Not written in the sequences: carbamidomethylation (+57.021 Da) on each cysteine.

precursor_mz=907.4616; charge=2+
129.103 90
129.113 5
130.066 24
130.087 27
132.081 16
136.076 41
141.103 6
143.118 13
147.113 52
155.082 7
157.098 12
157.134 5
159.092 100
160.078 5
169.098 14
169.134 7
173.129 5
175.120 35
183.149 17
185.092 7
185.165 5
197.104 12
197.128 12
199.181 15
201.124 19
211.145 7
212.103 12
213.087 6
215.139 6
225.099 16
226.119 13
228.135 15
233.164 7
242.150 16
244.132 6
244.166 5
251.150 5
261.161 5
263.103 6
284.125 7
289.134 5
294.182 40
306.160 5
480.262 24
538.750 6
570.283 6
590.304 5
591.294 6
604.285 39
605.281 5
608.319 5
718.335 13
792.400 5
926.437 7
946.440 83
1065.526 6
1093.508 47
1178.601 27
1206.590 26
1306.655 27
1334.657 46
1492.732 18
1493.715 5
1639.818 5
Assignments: immonium W (159.09), y1-H2O+ (129.10), b8+ (946.44), y1+ (147.11), b9+ (1093.51), b11+ (1334.66), y2+ (294.18), b5+ (604.29), y1-NH3+ (130.09), a10+ (1178.60), a11+ (1306.66), b10+ (1206.59), y3+ (480.26), int(IQ) (242.15), int(NL) (228.14), b6+ (718.34), b2-NH3+ (197.10), int(FI-CO) (233.16), y4-NH3+ (591.29), b9-NH3++ (538.75), int(DF) (263.10), y4+ (608.32), int(FI) (261.16), immonium R (129.11)
Interpretation: GRFQDNLDFIQWFK (0.99)
Chemical formula: C86H120N22O22
Protein: Microtubule associated protein RP/EB family member 2 (MAPRE2, A0ABI7XK63)
Residues: 130-143
Organism: Felis catus
Order not fixed by the main ion series: G1-D5, L7-D8

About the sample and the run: Material from Felis catus was analysed. Sample conditions: material: brain tissue; health: healthy. The digestion used trypsin. Fragment spectra were generated by HCD and measured on Q Exactive HF.